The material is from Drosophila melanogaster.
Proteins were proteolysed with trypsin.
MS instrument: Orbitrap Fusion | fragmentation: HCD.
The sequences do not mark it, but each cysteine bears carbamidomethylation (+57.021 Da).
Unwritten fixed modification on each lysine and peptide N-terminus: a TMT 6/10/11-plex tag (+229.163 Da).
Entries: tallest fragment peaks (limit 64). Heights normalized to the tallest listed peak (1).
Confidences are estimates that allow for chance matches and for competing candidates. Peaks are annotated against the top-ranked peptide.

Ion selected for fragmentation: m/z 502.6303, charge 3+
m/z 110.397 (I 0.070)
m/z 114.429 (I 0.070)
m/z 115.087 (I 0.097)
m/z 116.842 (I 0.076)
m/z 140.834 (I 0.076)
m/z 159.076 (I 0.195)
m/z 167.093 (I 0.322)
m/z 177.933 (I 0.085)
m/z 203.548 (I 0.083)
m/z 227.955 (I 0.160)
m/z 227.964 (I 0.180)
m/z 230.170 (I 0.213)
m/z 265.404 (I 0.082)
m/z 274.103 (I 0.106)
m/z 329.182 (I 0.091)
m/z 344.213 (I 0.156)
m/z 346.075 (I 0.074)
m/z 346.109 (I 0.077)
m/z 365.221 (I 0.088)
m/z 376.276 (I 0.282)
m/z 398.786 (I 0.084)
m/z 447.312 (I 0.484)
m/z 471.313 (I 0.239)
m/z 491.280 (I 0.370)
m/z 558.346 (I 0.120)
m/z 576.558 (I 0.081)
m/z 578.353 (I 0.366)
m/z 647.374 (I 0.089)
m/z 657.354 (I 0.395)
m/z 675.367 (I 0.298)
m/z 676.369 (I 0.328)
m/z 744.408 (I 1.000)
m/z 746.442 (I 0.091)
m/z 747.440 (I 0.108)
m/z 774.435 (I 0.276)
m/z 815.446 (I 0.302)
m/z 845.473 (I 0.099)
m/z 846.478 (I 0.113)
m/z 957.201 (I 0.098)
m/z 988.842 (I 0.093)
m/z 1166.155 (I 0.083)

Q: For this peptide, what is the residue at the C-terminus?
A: That is lysine (K).

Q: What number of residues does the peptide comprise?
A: The peptide has 11 residues.

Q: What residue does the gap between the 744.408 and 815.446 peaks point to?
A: Delta = 71.038; match: alanine (A) (residue mass 71.037).

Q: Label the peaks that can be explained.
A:
b6	744.41
y2	447.31
y3	578.35
b7	815.45
y1	376.28
b3	471.31
tag ion	230.17
b4	558.35
int(SAD)	274.10
int(GISA)	329.18

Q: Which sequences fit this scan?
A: AGISADALMAK
Confidence in the match: almost certain

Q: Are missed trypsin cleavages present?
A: No, none.

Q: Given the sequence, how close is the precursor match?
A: The calculated m/z equals 502.6302; accordingly, the error equals +0.1 ppm.

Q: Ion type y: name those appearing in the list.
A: y1, y2 and y3.